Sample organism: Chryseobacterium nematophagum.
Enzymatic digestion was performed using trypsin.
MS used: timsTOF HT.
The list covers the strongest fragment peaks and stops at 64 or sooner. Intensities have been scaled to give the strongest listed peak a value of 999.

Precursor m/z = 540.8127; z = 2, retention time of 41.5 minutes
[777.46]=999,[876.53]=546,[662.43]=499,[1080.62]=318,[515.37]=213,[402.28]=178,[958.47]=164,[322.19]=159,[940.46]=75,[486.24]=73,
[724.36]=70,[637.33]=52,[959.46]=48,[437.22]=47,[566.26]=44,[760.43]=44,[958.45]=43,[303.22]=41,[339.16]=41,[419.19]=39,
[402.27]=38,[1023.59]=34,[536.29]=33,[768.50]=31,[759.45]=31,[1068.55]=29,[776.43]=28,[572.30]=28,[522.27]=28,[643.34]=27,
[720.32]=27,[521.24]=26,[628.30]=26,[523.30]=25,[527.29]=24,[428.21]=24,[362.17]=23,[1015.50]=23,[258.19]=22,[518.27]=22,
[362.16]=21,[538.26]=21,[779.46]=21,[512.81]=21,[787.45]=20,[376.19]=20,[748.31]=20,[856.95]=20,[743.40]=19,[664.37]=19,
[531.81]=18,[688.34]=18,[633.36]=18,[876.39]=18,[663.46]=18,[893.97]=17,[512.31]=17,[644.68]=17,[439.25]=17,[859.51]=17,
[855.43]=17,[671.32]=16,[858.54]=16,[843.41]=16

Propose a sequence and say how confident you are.
GFVDFIVKR (confident, 99%)

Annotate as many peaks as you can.
258.19 (y4²⁺) | 303.22 (y2) | 362.17 (FVD internal) | 376.19 (DFI internal) | 402.28 (y3) | 419.19 (b4) | 512.31 (y8²⁺) | 512.81 (y8²⁺ isotope) | 515.37 (y4) | 531.81 (precursor-H2O²⁺) | 538.26 (a5) | 566.26 (b5) | 662.43 (y5) | 759.45 (y6-H2O) | 760.43 (y6-NH3) | 777.46 (y6) | 858.54 (y7-H2O) | 859.51 (y7-NH3) | 876.53 (y7) | 1023.59 (y8) | 1080.62 (precursor)

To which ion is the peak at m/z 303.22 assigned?
The peak at m/z 303.22 is the ion y2, which here means the last 2 residues (KR), charge 1+.

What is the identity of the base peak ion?
mz=777.46; ion=y6; description=the last 6 residues (DFIVKR), charge 1+

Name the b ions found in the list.
b4 and b5.